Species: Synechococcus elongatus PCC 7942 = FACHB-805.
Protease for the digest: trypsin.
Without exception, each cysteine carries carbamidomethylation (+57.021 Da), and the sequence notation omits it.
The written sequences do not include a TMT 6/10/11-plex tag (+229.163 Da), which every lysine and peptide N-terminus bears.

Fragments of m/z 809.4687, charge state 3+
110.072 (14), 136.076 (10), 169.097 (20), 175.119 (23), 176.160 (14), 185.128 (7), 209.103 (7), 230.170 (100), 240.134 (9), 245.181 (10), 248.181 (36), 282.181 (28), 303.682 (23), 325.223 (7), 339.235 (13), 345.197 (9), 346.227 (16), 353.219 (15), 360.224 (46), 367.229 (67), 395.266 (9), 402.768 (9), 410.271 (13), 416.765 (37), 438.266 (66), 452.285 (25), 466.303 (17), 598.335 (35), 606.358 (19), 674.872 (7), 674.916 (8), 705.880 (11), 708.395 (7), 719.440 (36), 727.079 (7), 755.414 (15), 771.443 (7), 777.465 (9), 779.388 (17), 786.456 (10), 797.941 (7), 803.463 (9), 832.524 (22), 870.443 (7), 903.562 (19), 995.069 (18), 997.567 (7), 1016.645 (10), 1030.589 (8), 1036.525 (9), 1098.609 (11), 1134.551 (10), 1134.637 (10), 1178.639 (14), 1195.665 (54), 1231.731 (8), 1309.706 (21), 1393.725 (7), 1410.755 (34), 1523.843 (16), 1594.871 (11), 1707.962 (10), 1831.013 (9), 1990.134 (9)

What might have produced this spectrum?
HAPALLALTNPTTNSYKR, probability 0.99

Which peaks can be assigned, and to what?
[(110.072, "H immonium"), (136.076, "Y immonium"), (169.097, "AP internal"), (175.119, "y1"), (185.128, "AL internal"), (230.170, "whole tag"), (240.134, "APA internal"), (282.181, "PAL internal"), (303.682, "b4++"), (339.235, "a1"), (353.219, "APAL internal"), (360.224, "b5++"), (367.229, "b1"), (395.266, "PALL internal"), (410.271, "a2"), (416.765, "b6++"), (438.266, "b2"), (452.285, "b7++"), (466.303, "PALLA internal"), (598.335, "y8++"), (606.358, "b4"), (705.880, "y10++"), (719.440, "b5"), (797.941, "y12++"), (803.463, "precursor-H2O+++"), (832.524, "b6"), (903.562, "b7"), (995.069, "y16++"), (997.567, "y6"), (1016.645, "b8"), (1030.589, "y17++"), (1098.609, "y7"), (1178.639, "y8-NH3"), (1195.665, "y8"), (1231.731, "b10"), (1309.706, "y9"), (1393.725, "y10-NH3"), (1410.755, "y10"), (1523.843, "y11"), (1594.871, "y12"), (1707.962, "y13")]

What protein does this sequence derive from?
Glutamine synthetase (Synpcc7942_2156, Q31L83), residues 307 to 324; it is shared, with other genes numbering 2.

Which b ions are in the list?
b1, b2, b4, b5, b6, b7, b8 and b10.